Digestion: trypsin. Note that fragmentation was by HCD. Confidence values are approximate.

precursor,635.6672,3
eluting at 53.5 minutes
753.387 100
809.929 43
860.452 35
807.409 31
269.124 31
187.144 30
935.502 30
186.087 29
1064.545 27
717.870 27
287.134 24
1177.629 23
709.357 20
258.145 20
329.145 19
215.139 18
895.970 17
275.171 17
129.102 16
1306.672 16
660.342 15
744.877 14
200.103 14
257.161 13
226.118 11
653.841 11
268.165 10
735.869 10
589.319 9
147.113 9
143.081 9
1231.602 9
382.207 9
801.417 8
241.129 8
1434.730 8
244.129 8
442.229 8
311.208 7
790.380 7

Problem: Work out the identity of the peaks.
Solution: 147.113 is y1 +K, 275.171 is y2 +Q, 660.342 is y5 +NRD, 807.409 is y6 +F, 935.502 is y7 +K, 1064.545 is y8 +E, 1177.629 is y9 +L, 589.319 is y9++, 1306.672 is y10 +E, 653.841 is y10++, 1434.730 is y11 +Q, 717.870 is y11++, 753.387 is y12++ +A, 809.929 is y13++ +L, 860.452 is y14++ +T, 895.970 is y15++ +A, 186.087 is b2 +(carb)-AA, 287.134 is b3 +T, 129.102 is y1-H2O, 257.161 is y2-H2O, 258.145 is y2-NH3, 790.380 is y6-NH3, 709.357 is y11-NH3++, 744.877 is y12-NH3++, 801.417 is y13-NH3++, 269.124 is b3-H2O, 382.207 is b4-H2O, 187.144 is internal TL-CO, 200.103 is internal AQ, 215.139 is internal TL, 329.145 is internal AQE, 442.229 is internal LAQE

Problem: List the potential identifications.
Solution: (carb)-AATLAQELEKFNRDQK - 99%

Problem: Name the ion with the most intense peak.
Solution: At m/z 753.387 the ion is y12++, which denotes the last 12 residues (AQELEKFNRDQK), charge 2+.